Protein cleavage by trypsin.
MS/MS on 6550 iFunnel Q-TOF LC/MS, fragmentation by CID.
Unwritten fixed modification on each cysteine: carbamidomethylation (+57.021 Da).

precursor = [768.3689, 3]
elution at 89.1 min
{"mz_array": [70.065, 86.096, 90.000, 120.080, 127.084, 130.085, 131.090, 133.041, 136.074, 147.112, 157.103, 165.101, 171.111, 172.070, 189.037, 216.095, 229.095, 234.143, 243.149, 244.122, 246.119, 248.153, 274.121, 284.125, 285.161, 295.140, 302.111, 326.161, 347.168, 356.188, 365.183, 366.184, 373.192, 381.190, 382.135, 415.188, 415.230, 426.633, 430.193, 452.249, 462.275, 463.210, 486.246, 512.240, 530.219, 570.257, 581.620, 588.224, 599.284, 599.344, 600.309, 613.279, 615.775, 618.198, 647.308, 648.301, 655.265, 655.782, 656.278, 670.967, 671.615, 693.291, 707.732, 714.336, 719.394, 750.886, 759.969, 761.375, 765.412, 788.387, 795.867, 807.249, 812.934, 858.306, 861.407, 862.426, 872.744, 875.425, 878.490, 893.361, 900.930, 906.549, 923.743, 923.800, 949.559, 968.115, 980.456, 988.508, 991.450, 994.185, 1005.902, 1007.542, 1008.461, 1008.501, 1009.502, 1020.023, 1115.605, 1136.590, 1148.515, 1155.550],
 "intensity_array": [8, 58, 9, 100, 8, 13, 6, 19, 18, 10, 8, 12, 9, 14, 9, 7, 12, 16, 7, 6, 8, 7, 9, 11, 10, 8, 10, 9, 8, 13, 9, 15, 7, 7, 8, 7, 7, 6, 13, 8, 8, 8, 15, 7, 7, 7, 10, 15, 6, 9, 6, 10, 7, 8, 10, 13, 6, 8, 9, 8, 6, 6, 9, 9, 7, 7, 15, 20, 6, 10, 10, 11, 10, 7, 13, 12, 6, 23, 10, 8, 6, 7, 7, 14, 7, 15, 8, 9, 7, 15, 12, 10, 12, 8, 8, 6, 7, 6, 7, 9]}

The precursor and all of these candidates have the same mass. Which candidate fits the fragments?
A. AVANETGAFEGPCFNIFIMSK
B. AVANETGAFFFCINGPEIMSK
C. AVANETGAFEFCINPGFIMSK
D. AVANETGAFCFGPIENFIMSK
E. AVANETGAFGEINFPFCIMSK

Choose B, AVANETGAFFFCINGPEIMSK. The b and y ion matches total 7 for A, 14 for B, 7 for C, 7 for D and 7 for E.

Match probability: 99%
Annotated peaks:
y1	147.112
y2	234.143
y3	365.183
y7	761.375
y7++	381.190
y8	875.425
y9	988.508
y10	1148.515
y11++	648.301
b2	171.111
b4	356.188
b8	714.336
b9	861.407
b10	1008.461
b11	1155.550
y1-NH3	130.085
y3-H2O	347.168
y9-NH3++	486.246
y16-H2O++	900.930
b10-NH3	991.450
immonium P	70.065
immonium L/I	86.096
immonium F	120.080
immonium C(cam)	133.041